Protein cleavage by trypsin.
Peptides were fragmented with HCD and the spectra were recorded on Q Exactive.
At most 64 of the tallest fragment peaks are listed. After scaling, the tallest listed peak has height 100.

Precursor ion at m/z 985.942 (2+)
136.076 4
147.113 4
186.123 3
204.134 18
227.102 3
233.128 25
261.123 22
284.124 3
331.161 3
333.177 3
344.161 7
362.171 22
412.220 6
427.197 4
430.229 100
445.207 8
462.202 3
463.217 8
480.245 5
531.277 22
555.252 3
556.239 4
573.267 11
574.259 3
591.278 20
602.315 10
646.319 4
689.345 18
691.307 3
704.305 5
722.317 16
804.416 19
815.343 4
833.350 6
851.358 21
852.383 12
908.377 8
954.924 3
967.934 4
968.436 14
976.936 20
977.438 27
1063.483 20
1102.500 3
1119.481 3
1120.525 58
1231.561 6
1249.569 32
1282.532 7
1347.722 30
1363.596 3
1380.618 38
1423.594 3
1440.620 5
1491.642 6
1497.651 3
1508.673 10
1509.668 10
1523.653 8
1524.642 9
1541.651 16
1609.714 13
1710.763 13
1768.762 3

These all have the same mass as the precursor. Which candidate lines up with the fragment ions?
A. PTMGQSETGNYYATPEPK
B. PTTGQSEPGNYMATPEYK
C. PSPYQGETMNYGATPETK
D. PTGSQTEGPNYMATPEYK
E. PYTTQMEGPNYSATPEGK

PYTTQMEGPNYSATPEGK, candidate E. Number of matched b and y ions: 1 for A, 1 for B, 4 for C, 1 for D and 24 for E.

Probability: 99%
Peak labels: 147.113 -> y1; 204.134 -> y2; 333.177 -> y3; 430.229 -> y4; 531.277 -> y5; 602.315 -> y6; 689.345 -> y7; 1120.525 -> y11; 1249.569 -> y12; 1380.618 -> y13; 1508.673 -> y14; 1609.714 -> y15; 1710.763 -> y16; 261.123 -> b2; 362.171 -> b3; 463.217 -> b4; 591.278 -> b5; 722.317 -> b6; 851.358 -> b7; 908.377 -> b8; 1119.481 -> b10; 1282.532 -> b11; 1440.620 -> b13; 1541.651 -> b14; 186.123 -> y2-H2O; 412.220 -> y4-H2O; 1231.561 -> y12-H2O; 1491.642 -> y14-NH3; 344.161 -> b3-H2O; 445.207 -> b4-H2O; 573.267 -> b5-H2O; 704.305 -> b6-H2O; 833.350 -> b7-H2O; 1423.594 -> b13-NH3; 1523.653 -> b14-H2O; 1524.642 -> b14-NH3; 233.128 -> a2; 976.936 -> precursor-H2O²⁺; 977.438 -> precursor-NH3²⁺; 227.102 -> internal-PE; 284.124 -> internal-EGP; 331.161 -> internal-TTQ; 462.202 -> internal-TTQM; 136.076 -> imm(Y); 1509.668 -> y14 isotope